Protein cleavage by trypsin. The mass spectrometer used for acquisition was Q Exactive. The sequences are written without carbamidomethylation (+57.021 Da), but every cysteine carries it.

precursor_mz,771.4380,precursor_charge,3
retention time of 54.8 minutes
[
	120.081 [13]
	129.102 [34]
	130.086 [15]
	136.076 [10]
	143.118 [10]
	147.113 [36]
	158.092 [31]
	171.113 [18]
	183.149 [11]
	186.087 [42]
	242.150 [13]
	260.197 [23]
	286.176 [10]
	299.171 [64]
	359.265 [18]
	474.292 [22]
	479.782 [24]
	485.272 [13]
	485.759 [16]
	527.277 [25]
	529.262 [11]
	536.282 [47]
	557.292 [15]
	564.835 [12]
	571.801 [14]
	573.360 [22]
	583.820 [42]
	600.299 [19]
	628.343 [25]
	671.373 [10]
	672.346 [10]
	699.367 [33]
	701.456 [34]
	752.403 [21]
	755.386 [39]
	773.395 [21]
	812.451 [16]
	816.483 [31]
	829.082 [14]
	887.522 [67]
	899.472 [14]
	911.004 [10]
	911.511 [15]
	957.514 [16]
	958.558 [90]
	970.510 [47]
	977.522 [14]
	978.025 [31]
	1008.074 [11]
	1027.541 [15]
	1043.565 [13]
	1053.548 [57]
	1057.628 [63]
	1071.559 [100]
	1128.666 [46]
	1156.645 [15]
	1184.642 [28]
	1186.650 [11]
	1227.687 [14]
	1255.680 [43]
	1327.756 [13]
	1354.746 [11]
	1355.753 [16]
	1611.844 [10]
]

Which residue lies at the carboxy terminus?
Lysine (K)

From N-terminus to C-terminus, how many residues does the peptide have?
It contains 22 residues.

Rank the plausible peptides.
NAIPREAFATIAVAADKVDVLK 99%

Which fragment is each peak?
1071.56 [b(10)]; 958.56 [y(9)]; 887.52 [y(8)]; 299.17 [b(3)]; 1057.63 [y(10)]; 1053.55 [b(10)-H2O]; 970.51 [b(9)]; 536.28 [b(10)++]; 1128.67 [y(11)]; 1255.68 [b(12)]; 583.82 [b(11)-H2O++]; 186.09 [b(2)]; 147.11 [y(1)]; 701.46 [y(6)]; 129.10 [y(1)-H2O]; 816.48 [y(7)]; 158.09 [a(2)]; 978.03 [b(19)++ iso1]; 1184.64 [b(11)]; 527.28 [b(10)-H2O++]; 628.34 [b(12)++]; 479.78 [y(9)++]; 260.20 [y(2)]; 474.29 [y(4)]; 573.36 [y(5)]; 752.40 [b(7)]; 359.27 [y(3)]; 171.11 [int. AV]; 1355.75 [b(13) iso1]; 485.76 [b(9)++]; 911.51 [b(18)-H2O++ iso1]; 1156.65 [precursor++]; 130.09 [y(1)-NH3]; 977.52 [b(19)++]; 1227.69 [a(12)]; 899.47 [b(8)]; 242.15 [int. AVA]; 1043.57 [a(10)]; 120.08 [imm F]; 564.84 [y(11)++]; 1354.75 [b(13)]; 672.35 [int. PREAFA]; 286.18 [int. ATI]; 143.12 [int. AV-CO]; 1611.84 [b(16)]; 911.00 [b(18)-H2O++]

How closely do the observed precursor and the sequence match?
Calculated m/z: 771.4373; error: +0.9 ppm.

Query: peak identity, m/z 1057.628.
That's y(10) at m/z 1057.628, in other words the last 10 residues (VAADKVDVLK), charge 1+.

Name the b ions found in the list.
b2, b3, b7, b8, b9, b10, b11, b12, b13, b16 and b19.